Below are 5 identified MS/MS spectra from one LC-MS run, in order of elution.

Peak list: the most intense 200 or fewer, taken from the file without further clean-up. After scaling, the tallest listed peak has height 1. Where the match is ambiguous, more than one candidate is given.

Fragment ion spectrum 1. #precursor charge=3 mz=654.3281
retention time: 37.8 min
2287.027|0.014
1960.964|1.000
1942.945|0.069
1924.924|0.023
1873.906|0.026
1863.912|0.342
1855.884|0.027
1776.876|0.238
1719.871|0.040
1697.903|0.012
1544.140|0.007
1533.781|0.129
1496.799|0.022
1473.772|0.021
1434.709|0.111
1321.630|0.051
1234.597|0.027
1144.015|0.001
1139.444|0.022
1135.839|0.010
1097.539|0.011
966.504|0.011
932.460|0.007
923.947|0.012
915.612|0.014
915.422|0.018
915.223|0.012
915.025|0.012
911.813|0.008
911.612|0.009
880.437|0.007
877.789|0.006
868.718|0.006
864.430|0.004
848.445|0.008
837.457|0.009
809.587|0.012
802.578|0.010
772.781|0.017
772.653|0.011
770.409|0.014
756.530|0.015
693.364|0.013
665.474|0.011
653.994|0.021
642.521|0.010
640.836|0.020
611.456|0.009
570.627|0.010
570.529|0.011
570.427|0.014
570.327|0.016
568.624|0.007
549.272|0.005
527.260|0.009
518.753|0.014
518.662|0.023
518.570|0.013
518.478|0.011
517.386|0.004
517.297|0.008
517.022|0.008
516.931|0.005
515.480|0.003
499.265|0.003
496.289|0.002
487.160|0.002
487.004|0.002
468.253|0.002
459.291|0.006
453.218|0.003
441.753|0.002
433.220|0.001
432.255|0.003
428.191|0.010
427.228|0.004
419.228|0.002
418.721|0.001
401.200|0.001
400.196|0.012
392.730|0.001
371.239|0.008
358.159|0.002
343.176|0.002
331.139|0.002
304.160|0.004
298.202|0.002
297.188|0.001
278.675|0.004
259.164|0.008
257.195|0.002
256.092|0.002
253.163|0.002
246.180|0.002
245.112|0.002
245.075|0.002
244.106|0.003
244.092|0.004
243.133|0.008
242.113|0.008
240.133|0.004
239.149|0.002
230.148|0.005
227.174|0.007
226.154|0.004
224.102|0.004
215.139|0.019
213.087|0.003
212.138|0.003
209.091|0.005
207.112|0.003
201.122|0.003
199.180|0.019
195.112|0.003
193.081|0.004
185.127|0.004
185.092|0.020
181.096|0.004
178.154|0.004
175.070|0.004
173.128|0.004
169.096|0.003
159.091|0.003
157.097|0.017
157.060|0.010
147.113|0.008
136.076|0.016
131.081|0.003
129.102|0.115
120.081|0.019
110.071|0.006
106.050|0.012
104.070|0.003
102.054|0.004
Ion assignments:
ion	m/z
y2 +RE	304.160
y3 +K	432.255
y6 +NYK	837.457
y6^2	419.228
y7 +E	966.504
y8 +M	1097.539
y8^2	549.272
y9 +H	1234.597
y10 +S	1321.630
y11 +L	1434.709
y12 +V	1533.781
y13 +W	1719.871
y14 +G	1776.876
y15 +S	1863.912
y15^2	932.460
b2 +PS	185.092
b3 +G	242.113
b4 +W	428.191
b5 +V	527.260
b8 +LSH	864.430
y14-NH3^2	880.437
y15-NH3^2	923.947
b3-H2O	224.102
a2	157.097
a4	400.196
a5	499.265
parent	1960.964
int. SGW	331.139
int. GWV	343.176
immonium E	102.054
immonium H	110.071
immonium Y	136.076
immonium W	159.091
a4 M+1	401.200
Ranking:
1. PSGWVLSHMENYKKRE (confidence 99%)
Modified residues: none | Observed mass: 1959.962 Da | Stretches of unproven order: N11-K13, R15-E16

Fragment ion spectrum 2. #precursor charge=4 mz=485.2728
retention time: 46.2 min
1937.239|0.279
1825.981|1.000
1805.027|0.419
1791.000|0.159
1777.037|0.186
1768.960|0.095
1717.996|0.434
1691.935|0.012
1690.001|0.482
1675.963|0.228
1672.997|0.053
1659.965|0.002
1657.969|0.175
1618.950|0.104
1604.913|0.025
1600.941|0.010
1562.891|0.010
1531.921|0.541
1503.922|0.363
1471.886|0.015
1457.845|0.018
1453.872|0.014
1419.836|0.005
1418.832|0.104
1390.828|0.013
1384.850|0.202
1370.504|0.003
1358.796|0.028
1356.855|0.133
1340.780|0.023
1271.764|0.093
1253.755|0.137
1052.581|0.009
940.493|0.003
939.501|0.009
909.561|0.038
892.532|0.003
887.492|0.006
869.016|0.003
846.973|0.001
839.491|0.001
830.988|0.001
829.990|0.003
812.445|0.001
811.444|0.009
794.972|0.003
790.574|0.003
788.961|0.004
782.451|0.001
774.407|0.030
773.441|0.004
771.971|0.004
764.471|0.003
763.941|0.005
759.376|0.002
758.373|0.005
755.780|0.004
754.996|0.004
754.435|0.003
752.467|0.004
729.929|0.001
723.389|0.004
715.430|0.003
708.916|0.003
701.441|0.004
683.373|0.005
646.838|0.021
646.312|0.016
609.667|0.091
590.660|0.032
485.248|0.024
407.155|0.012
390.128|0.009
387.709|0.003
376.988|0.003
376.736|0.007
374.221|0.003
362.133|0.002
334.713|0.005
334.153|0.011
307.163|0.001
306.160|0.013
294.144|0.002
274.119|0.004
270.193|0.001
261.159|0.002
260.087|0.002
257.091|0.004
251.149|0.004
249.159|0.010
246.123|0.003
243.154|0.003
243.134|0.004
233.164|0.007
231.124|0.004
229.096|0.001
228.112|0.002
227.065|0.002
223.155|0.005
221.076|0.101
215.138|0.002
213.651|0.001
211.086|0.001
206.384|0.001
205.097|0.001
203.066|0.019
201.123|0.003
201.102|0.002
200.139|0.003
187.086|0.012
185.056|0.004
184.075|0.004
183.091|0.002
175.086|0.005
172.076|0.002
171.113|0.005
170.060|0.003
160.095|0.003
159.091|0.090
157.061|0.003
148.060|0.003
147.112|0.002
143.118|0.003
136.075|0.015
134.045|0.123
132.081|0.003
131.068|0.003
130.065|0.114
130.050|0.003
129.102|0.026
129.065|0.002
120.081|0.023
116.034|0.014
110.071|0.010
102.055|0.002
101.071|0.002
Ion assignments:
ion	m/z
y1 +D	134.045
y2 +S	221.076
y3 +W	407.155
b2 +IR	270.193
b3^2 +R	213.651
b5^2 +IE	334.713
b7 +IQ	909.561
b10 +PKH	1271.764
b11 +I	1384.850
b12 +F	1531.921
b13 +W	1717.996
b14 +S	1805.027
y1-H2O	116.034
y2-H2O	203.066
b6-NH3	764.471
b7-NH3	892.532
b10-H2O	1253.755
a11	1356.855
a12	1503.922
a13	1690.001
a14	1777.037
immonium Q	101.071
immonium E	102.055
immonium H	110.071
immonium F	120.081
immonium W	159.091
immonium W M+1	160.095
Ranking:
1. IRRIEIQPKHIFWSD (confidence 90%)
Modified residues: none | Observed mass: 1937.062 Da | Stretches of unproven order: I1-R2, I4-E5, I6-Q7, P8-H10

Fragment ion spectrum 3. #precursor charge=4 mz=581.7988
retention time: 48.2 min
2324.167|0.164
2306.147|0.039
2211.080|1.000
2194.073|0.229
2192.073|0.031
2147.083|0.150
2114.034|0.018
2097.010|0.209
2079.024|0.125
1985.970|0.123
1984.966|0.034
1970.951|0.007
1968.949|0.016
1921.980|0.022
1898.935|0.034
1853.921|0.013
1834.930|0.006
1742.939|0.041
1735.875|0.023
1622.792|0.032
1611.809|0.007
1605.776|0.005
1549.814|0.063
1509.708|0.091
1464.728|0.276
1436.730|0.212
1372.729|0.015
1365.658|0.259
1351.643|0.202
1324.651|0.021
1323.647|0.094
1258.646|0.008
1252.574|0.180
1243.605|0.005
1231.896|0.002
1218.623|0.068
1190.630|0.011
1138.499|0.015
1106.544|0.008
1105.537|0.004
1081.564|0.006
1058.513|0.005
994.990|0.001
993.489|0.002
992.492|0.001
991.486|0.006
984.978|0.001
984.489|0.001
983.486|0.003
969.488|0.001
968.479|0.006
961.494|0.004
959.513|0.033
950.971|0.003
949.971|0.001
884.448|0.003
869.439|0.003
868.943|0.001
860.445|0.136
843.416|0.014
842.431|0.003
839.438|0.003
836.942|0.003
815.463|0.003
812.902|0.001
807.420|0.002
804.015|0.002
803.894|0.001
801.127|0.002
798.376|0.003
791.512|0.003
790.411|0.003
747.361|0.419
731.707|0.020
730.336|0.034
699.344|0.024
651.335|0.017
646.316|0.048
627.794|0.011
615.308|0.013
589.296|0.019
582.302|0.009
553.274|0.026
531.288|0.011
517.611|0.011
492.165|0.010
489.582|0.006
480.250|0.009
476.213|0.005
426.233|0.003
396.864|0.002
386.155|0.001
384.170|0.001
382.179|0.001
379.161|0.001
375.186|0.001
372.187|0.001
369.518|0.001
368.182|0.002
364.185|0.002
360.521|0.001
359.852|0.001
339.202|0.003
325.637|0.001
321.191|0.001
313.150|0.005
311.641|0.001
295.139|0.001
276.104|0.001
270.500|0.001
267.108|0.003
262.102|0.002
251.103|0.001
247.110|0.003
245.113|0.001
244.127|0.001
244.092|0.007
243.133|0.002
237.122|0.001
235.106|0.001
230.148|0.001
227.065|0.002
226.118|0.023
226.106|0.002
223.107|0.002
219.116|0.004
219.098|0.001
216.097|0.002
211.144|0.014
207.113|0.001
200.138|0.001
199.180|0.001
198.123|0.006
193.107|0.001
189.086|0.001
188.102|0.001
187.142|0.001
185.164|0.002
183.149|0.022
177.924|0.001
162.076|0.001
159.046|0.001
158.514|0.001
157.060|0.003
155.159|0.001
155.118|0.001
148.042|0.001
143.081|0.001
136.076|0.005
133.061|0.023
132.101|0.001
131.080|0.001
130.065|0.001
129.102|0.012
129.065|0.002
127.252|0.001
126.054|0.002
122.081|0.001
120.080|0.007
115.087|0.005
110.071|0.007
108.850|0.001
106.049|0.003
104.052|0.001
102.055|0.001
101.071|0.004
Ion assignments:
ion	m/z
y1 +N	133.061
y2 +E	262.102
y3 +I	375.186
y4 +R	531.288
y5 +D	646.316
y6 +T	747.361
y7 +I	860.445
y8 +V	959.513
y9 +M[Oxidation]	1106.544
y10 +H	1243.605
y12 +HE	1509.708
y13 +I	1622.792
y14 +L	1735.875
y15 +Y	1898.935
y15^2	949.971
y16 +S	1985.970
y16^2	993.489
y17 +Q	2114.034
y18 +P	2211.080
b2 +LP	211.144
b3 +Q	339.202
b4 +S	426.233
b5 +Y	589.296
b7 +LI	815.463
b9 +HE	1081.564
b10 +H	1218.623
b11 +M[Oxidation]	1365.658
b12 +V	1464.728
y2-H2O	244.092
y6-NH3	730.336
y7-H2O	842.431
y7-NH3	843.416
y13-NH3	1605.776
y15-CH4SO	1834.930
y16-CH4SO	1921.980
y16-NH3	1968.949
y16-CH4SO^2	961.494
y16-NH3^2	984.978
y17-NH3	2097.010
y18-CH4SO	2147.083
y18-NH3	2194.073
b3-H2O	321.191
a2	183.149
a10	1190.630
a12	1436.730
parent	2324.167
int. QS-CO	188.102
int. PQ-CO	198.123
int. QS	216.097
int. M[Oxidation]V-CO	219.116
int. SY-CO	223.107
int. PQ	226.118
int. IE	243.133
int. M[Oxidation]V	247.110
int. SY	251.103
int. HE	267.108
int. PQS-H2O	295.139
int. PQS	313.150
int. SYL	364.185
int. QSY	379.161
int. HM[Oxidation]V	384.170
int. PQSY	476.213
immonium Q	101.071
immonium E	102.055
immonium M	104.052
immonium H	110.071
immonium Y	136.076
Ranking:
1. LPQSYLIHEHM[Oxidation]VITDRIEN (confidence 98%)
Modified residues: oxidation on M11 | Observed mass: 2323.166 Da | Stretches of unproven order: H8-E9

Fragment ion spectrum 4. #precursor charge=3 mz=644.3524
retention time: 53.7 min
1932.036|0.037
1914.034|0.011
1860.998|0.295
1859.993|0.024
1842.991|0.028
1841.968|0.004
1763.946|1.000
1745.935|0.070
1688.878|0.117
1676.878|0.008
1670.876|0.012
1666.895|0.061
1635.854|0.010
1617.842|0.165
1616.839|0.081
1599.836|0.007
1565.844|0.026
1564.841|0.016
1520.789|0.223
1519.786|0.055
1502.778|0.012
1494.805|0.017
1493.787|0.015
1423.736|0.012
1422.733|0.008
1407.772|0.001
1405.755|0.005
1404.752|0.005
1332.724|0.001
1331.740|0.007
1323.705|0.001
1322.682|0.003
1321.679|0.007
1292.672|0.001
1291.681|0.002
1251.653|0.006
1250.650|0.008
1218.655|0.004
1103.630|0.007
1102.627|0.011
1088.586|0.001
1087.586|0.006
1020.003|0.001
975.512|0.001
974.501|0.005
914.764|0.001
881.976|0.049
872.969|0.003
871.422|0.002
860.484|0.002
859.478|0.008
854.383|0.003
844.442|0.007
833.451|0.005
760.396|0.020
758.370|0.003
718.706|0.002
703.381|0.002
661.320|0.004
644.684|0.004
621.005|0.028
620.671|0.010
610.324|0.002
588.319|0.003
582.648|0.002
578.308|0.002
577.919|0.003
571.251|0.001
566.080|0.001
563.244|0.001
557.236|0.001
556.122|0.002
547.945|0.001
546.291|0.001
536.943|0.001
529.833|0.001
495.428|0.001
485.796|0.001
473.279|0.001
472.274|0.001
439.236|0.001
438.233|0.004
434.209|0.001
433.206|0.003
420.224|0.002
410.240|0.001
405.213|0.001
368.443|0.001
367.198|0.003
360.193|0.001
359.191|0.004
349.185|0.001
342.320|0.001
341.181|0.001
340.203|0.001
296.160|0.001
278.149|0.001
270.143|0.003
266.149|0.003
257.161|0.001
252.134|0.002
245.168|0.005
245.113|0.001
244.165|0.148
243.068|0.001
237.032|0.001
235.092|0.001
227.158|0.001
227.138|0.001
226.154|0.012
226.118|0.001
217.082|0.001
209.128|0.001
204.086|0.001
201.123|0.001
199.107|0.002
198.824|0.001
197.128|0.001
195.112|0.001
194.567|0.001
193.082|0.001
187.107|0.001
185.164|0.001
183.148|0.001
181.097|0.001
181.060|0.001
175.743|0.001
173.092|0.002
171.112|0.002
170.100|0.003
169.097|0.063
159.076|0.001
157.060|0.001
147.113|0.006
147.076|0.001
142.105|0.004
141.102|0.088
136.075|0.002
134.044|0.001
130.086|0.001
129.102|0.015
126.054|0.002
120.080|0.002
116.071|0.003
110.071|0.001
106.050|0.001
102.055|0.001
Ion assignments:
ion	m/z
y1 +K	147.113
y2 +P	244.165
y3 +D	359.191
y4 +L	472.274
y9	1102.627
y13	1564.841
y14^2 +T	833.451
y15^2 +P	881.976
y15^3	588.319
y16 +P	1859.993
y16^3	620.671
b2 +AP	169.097
b3 +P	266.149
b4 +T	367.198
b5 +A	438.233
b15^2	844.442
y1-H2O	129.102
y1-NH3	130.086
y2-H2O	226.154
y2-NH3	227.138
y3-H2O	341.181
y15-H2O^2	872.969
y16-H2O	1841.968
b4-H2O	349.185
b5-H2O	420.224
a2	141.102
a5	410.240
immonium F	120.080
immonium Y	136.075
a2 M+1	142.105
b2 M+1	170.100
y2-H2O M+1	227.158
y2 M+1	245.168
y3 M+1	360.193
b5 M+1	439.236
y4 M+1	473.279
y9 M+1	1103.630
y13 M+1	1565.844
Ranking:
1. APPTAYIDFARQKLDPK (confidence 90%)
Modified residues: none | Observed mass: 1930.035 Da | Stretches of unproven order: Y6-D8, F9-K13

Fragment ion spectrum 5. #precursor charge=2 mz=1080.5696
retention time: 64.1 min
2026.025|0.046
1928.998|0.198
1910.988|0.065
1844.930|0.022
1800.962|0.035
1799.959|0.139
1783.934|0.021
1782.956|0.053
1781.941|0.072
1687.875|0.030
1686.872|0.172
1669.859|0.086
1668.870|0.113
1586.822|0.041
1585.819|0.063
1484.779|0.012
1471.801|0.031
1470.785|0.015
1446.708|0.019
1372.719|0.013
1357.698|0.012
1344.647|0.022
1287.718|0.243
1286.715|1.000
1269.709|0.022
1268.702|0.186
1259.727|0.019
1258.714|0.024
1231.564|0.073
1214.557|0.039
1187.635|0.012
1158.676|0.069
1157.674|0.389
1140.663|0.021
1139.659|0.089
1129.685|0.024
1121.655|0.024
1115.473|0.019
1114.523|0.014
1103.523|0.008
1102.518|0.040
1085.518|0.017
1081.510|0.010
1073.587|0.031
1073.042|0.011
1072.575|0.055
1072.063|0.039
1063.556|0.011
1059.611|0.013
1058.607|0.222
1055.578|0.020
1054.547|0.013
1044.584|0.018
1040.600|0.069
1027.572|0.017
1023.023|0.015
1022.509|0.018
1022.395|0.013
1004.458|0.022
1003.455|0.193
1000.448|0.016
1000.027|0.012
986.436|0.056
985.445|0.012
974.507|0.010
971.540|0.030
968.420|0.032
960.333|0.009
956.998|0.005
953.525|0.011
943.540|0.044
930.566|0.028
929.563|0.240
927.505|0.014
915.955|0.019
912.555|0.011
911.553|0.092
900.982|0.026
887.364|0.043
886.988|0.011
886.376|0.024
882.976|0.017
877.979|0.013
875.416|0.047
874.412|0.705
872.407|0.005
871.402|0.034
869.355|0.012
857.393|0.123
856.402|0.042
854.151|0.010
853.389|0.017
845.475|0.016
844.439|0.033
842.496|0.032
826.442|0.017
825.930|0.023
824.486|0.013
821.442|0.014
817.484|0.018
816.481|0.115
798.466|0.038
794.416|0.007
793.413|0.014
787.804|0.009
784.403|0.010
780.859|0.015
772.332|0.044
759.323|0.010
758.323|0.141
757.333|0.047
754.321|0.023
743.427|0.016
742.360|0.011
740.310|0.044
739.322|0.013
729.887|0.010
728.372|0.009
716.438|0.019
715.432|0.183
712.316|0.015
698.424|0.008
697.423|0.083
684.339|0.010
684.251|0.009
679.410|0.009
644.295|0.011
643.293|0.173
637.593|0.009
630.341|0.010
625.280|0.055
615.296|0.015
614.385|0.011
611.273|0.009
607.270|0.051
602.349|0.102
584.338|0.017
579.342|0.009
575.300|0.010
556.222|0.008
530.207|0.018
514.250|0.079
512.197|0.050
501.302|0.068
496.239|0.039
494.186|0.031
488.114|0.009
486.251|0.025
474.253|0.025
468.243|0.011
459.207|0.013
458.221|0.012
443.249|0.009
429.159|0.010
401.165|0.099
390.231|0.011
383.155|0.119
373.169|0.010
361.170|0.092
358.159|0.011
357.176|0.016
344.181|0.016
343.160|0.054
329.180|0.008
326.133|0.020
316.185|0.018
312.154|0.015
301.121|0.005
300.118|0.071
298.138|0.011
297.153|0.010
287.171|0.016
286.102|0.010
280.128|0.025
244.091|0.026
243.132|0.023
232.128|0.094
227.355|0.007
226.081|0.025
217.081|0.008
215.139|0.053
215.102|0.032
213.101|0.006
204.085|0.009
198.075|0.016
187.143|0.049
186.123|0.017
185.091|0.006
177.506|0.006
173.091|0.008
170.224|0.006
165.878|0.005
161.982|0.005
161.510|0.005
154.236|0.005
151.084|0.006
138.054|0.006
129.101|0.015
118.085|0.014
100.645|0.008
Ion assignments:
ion	m/z
y1 +V	118.085
y2 +N	232.128
y3 +E	361.170
y4 +I	474.253
y5 +T	575.300
y8 +PSD	874.412
y9 +E	1003.455
y10 +V	1102.518
y11 +E	1231.564
y12 +L	1344.647
y17	1844.930
b2 +TL	215.139
b3 +T	316.185
b5 +GK	501.302
b6 +T	602.349
b7 +I	715.432
b8 +T	816.481
b9 +L	929.563
b10 +E	1058.607
b11 +V	1157.674
b11^2	579.342
b12 +E	1286.715
b15 +PSD	1585.819
b15^2	793.413
b16 +T	1686.872
b17 +I	1799.959
b18 +E	1928.998
y2-NH3	215.102
y3-H2O	343.160
y8-H2O	856.402
y8-NH3	857.393
y9-H2O	985.445
y9-NH3	986.436
b6-H2O	584.338
b7-H2O	697.423
b8-H2O	798.466
b9-H2O	911.553
b10-H2O	1040.600
b11-H2O	1139.659
b12-H2O	1268.702
b16-H2O	1668.870
b17-H2O	1781.941
b18-H2O	1910.988
b19-NH3	2026.025
a2	187.143
a11	1129.685
a12	1258.714
int. PS	185.091
int. GK	186.123
int. DT	217.081
int. EN-H2O	226.081
int. LE	243.132
int. EN	244.091
int. TGK	287.171
int. PSD	300.118
int. TLE	344.181
int. IEN	357.176
int. EVE	358.159
int. PSDT	401.165
int. EPSD	429.159
int. TLEV	443.249
int. TIEN	458.221
int. DTIE	459.207
int. PSDTI	514.250
int. PSDTIE	643.293
int. PSD M+1	301.121
int. PSDTIE M+1	644.295
b7-H2O M+1	698.424
b7 M+1	716.438
b8 M+1	817.484
y8 M+1	875.416
b9-H2O M+1	912.555
b9 M+1	930.566
y9 M+1	1004.458
b10 M+1	1059.611
y10 M+1	1103.523
b11-H2O M+1	1140.663
b11 M+1	1158.676
a12 M+1	1259.727
b12-H2O M+1	1269.709
b12 M+1	1287.718
b15 M+1	1586.822
b16 M+1	1687.875
b17-H2O M+1	1782.956
b17 M+1	1800.962
Ranking:
1. TLTGKTITLEVEPSDTIENV (confidence 99%)
Modified residues: none | Observed mass: 2159.125 Da | Stretches of unproven order: T1-L2, G4-K5, P13-D15

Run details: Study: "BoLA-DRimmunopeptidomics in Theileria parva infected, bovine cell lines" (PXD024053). This sample is of Bos taurus origin. The peptides under study were measured in the absence of a protease digestion step.